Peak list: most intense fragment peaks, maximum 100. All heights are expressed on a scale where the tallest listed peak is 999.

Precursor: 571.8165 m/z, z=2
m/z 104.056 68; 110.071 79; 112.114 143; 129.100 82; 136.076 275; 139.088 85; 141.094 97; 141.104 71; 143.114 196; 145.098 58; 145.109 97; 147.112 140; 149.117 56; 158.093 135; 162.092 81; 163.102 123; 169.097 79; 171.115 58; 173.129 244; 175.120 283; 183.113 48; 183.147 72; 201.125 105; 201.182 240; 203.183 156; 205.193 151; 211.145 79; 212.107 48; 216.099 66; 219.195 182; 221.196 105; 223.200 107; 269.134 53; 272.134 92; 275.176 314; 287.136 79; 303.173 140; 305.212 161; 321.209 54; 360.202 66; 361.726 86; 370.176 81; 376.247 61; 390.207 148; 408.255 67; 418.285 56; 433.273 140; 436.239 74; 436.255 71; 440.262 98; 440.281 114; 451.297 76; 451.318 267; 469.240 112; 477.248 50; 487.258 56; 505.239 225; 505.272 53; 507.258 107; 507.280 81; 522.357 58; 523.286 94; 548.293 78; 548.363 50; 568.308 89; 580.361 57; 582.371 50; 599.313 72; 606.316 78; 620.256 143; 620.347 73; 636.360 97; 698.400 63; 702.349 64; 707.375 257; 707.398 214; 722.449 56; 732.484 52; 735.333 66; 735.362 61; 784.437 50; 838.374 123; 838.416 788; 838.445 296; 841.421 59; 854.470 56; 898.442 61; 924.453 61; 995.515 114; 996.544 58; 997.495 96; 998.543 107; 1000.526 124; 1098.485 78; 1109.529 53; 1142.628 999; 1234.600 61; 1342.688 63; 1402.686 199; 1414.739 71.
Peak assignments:
175.120: y1+
360.202: y4+
507.258: y5+
620.347: y6+
707.375: y7+
436.255: b1+
523.286: b2+
636.360: b3+
854.470: b5+
158.093: y1-NH3+
272.134: y3-NH3+
505.272: b2-H2O+
408.255: a1+
1142.628: precursor+
305.212: whole tag
Top candidate: (itraq8)-MSLFAGGR
Posterior probability: 0.90
Modified residues: an iTRAQ 8-plex tag on the N-terminus
Molecular formula: C43[13C]7H83N14[15N]O13S
Monoisotopic mass: 1141.6221 Da
Share of listed intensity explained: 22%
Protein's organism: Felis catus
Measured neutral mass: 1141.618 Da
Residues the ladder does not order: none

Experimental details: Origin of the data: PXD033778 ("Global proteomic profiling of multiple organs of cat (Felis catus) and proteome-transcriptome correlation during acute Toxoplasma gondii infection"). Taxon: Felis catus. Sample details: time: 7 days post-infection. Digestion was done with trypsin. The peptides were measured on TripleTOF 5600.